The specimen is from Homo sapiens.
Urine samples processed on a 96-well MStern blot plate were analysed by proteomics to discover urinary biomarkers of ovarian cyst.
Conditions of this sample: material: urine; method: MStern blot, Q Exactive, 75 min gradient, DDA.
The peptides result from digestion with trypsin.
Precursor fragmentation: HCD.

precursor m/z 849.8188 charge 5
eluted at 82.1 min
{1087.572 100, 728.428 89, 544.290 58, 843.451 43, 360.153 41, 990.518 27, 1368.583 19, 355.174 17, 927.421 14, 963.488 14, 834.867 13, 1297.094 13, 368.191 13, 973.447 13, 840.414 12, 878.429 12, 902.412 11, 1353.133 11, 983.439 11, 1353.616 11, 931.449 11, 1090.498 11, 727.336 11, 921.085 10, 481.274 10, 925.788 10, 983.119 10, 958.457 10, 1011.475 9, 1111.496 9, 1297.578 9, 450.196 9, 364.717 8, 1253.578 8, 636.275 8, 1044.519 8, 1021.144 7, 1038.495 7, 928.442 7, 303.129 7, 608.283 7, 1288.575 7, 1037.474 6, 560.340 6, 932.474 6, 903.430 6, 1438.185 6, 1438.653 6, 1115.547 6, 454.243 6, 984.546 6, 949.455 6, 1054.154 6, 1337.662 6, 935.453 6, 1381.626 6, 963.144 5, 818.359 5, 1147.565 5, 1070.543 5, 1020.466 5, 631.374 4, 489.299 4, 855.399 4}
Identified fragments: y10 1087.572 | y7 728.428 | y10 2+ 544.290 | y8 843.451 | internal PFD 360.153 | y9 990.518 | b11 1368.583 | internal PAW 355.174 | b8 927.421 | b14 2+ 834.867 | internal PAAQ 368.191 | b22 3+ 902.412 | b22 2+ 1353.133 | b9 1090.498 | internal PAAQI 481.274 | b24 3+ 958.457 | b5 450.196 | y7 2+ 364.717 | b10 1253.578 | b6 636.275 | b4 303.129 | a6 608.283 | b17 2+ 1037.474 | y5 560.340 | internal PAWV 454.243 | y23-H2O 2+ 1337.662 | y10-NH3 1070.543 | b25 3+ 1020.466 | y6 631.374 | y4 489.299
Candidate: SSGAFWKYYYDGKDYIEFNKEIPAWVPFDPAAQITK 0.99
Mods: none; Formula: C204H282N44O56; Calculated mass: 4244.0571 Da; Species: Homo sapiens; Observed mass: 4244.058 Da; Order taken from the database: S1-A4, K7-Y8, G12-D14, Y15-E17, F18-I22, P23-A24, Q33-K36